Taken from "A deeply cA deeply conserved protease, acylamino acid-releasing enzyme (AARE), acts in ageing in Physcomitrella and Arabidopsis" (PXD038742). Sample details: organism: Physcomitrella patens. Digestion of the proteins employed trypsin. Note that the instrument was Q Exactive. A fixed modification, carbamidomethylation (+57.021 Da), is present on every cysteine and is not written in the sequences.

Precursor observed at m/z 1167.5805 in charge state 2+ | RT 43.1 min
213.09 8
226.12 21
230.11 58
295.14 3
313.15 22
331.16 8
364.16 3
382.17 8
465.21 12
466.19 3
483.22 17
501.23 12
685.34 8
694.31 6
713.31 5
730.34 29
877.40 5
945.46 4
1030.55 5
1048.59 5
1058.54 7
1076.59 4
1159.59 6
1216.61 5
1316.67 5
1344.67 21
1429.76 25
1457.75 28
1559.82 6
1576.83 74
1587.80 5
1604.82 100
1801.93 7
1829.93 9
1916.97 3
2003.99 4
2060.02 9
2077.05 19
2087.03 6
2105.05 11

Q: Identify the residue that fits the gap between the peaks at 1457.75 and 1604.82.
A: The spacing of 147.07 matches phenylalanine (F), whose residue mass is 147.07.

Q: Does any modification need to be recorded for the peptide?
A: No.

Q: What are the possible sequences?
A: WNIDRPYLTGQLFPQSSTPN - near certain

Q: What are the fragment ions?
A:
y2-17	213.09
int PQ	226.12
y2	230.11
y3-18	313.15
y3	331.16
int PQSST	501.23
b5	685.34
y7-17	713.31
y7	730.34
y8	877.40
b7	945.46
a8	1030.55
b8	1058.54
b9	1159.59
b10	1216.61
a11	1316.67
b11	1344.67
a12	1429.76
b12	1457.75
a13	1576.83
b13-17	1587.80
b13	1604.82
a15	1801.93
b15	1829.93
b16	1916.97
b17	2003.99
a18	2077.05
b18-18	2087.03
b18	2105.05

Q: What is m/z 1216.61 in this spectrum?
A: The peak at m/z 1216.61 is b10: the first 10 residues (WNIDRPYLTG), charge 1+.

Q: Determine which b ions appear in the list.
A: b5, b7, b8, b9, b10, b11, b12, b13, b15, b16, b17 and b18.

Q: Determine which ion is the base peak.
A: m/z 1604.82 is labelled b13, which refers to the first 13 residues (WNIDRPYLTGQLF), charge 1+.

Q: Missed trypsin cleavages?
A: Missed sites: 0.